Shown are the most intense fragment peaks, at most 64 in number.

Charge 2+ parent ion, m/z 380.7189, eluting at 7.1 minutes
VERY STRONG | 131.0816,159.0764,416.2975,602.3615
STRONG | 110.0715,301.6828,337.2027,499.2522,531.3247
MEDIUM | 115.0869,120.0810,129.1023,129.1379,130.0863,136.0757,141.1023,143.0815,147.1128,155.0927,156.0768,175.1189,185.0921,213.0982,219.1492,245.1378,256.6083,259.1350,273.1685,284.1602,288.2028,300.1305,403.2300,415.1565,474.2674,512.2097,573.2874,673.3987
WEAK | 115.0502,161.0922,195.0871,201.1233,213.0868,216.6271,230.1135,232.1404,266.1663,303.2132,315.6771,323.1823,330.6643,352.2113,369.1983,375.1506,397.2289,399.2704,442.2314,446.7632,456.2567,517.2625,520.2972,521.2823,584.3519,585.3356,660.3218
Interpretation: SAADLRK
Chance of being right: 99%
Mass error: -0.9 ppm | Explained intensity: 58% | Bond coverage: 6 of 6 | Protein match: Elongation factor 3 (A0A0F7SH72) | Protein's organism: Phaffia rhodozyma | Neutral mass: 759.423 Da | Residues whose order the peaks leave open: none
Fragment ions:
int AA-CO	115.0869
y1-H2O	129.1023
y1-NH3	130.0863
a2	131.0816
int AA	143.0815
y1	147.1128
b2	159.0764
b3	230.1135
y4++	266.1663
y5++	301.6828
y2	303.2132
y6++	337.2027
y3-NH3	399.2704
y3	416.2975
int ADLR	456.2567
y4	531.3247
y5-H2O	584.3519
y5-NH3	585.3356
y5	602.3615
y6	673.3987

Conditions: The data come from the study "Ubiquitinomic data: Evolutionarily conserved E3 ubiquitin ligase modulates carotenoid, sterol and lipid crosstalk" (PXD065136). Sample from Phaffia rhodozyma. Sample conditions: strain: CBS 6938; genotype: wild type; material: cells; time: 12 h culture; extract: K-ε-GG ubiquitin remnant peptide enrichment. Cleavage enzyme: trypsin. MS instrument: Q Exactive HF-X | fragmentation: HCD.